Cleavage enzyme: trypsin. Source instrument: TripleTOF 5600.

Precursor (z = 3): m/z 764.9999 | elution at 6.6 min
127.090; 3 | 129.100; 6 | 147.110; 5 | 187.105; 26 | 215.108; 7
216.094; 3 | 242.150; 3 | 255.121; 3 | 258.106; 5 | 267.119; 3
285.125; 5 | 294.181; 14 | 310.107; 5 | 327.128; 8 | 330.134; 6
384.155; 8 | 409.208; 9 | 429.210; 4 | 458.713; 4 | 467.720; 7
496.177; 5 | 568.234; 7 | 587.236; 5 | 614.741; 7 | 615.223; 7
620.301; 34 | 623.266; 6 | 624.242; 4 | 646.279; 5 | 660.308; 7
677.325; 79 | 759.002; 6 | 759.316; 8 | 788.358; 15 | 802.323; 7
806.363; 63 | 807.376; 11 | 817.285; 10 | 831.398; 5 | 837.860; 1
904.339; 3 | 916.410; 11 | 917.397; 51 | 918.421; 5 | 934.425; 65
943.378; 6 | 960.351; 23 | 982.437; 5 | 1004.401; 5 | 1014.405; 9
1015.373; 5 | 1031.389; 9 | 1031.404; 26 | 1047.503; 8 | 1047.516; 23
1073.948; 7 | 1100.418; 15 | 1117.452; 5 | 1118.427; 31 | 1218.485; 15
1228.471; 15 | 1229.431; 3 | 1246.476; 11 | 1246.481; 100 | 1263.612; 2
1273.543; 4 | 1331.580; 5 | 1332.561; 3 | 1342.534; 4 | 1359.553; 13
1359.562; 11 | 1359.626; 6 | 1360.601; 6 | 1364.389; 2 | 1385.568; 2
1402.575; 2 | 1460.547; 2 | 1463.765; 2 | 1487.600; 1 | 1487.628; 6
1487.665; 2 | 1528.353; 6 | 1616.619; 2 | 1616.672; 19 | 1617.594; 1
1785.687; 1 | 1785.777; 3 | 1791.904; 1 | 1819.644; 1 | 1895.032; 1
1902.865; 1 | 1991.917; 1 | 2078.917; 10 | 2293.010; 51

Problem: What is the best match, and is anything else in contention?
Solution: DVDDERDDASQIQEGPNDFK - firm

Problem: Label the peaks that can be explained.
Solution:
m/z 147.110: y1
m/z 187.105: a2
m/z 242.150: internal-QI
m/z 258.106: internal-QE
m/z 294.181: y2
m/z 327.128: internal-PND
m/z 330.134: b3
m/z 384.155: internal-GPND
m/z 409.208: y3
m/z 458.713: y8-H2O^2
m/z 467.720: y8^2
m/z 614.741: b11-H2O^2
m/z 615.223: b11-NH3^2
m/z 620.301: y5
m/z 660.308: y6-NH3
m/z 677.325: y6
m/z 759.002: precursor-H2O^3
m/z 759.316: precursor-NH3^3
m/z 788.358: y7-H2O
m/z 806.363: y7
m/z 916.410: y8-H2O
m/z 917.397: y8-NH3
m/z 934.425: y8
m/z 960.351: b8
m/z 982.437: y17^2
m/z 1031.389: b9
m/z 1047.516: y9
m/z 1073.948: b19^2
m/z 1100.418: b10-H2O
m/z 1118.427: b10
m/z 1218.485: a11
m/z 1228.471: b11-H2O
m/z 1246.481: b11
m/z 1331.580: a12
m/z 1342.534: b12-NH3
m/z 1359.562: b12
m/z 1487.628: b13
m/z 1616.672: b14
m/z 2078.917: y18

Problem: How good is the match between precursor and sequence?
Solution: Referenced to the computed m/z of 764.9999, the error is 0.0 ppm.